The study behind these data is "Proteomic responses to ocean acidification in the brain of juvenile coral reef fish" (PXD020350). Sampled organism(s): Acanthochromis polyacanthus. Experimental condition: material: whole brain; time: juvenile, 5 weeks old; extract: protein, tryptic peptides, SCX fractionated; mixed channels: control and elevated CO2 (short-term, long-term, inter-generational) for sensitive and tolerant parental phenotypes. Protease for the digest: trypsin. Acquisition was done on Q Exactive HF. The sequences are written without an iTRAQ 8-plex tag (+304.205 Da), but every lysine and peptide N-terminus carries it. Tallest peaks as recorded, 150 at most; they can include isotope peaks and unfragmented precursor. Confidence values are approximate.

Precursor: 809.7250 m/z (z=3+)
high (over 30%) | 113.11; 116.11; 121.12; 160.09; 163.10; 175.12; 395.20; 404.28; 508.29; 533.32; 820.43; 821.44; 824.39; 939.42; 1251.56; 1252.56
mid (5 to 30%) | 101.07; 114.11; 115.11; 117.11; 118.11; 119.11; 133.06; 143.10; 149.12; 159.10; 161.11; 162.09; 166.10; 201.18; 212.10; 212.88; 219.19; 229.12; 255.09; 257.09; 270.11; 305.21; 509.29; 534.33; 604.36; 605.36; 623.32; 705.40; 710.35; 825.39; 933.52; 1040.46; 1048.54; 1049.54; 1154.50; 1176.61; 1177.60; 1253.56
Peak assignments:
175.12  y(1)
395.20  y(3)
508.29  y(4)
623.32  y(5)
710.35  y(6)
824.39  y(7)
939.42  y(8)
1040.46  y(9)
1154.50  y(10)
1251.56  y(11)
404.28  b(1)
533.32  b(2)
604.36  b(3)
705.40  b(4)
820.43  b(5)
933.52  b(6)
1048.54  b(7)
1176.61  b(8)
212.10  internal-PN
229.12  internal-DI
101.07  imm Q
113.11  tag reporter
114.11  tag reporter
115.11  tag reporter
116.11  tag reporter
117.11  tag reporter
118.11  tag reporter
119.11  tag reporter
121.12  tag reporter
509.29  y(4) M+1
534.33  b(2) M+1
821.44  b(5) M+1
825.39  y(7) M+1
1049.54  b(7) M+1
1177.60  b(8) M+1
1252.56  y(11) M+1
1253.56  y(11) M+2
Interpretation: VEATDIDQPNTDNSDIGYR - 0.99
PTMs: only the fixed ones
Precursor error: +1.1 ppm
Intensity explained: 80%
Bonds covered: 17 of 18
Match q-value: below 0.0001
Protein match: Cadherin-1 (A0A3Q1G2U5)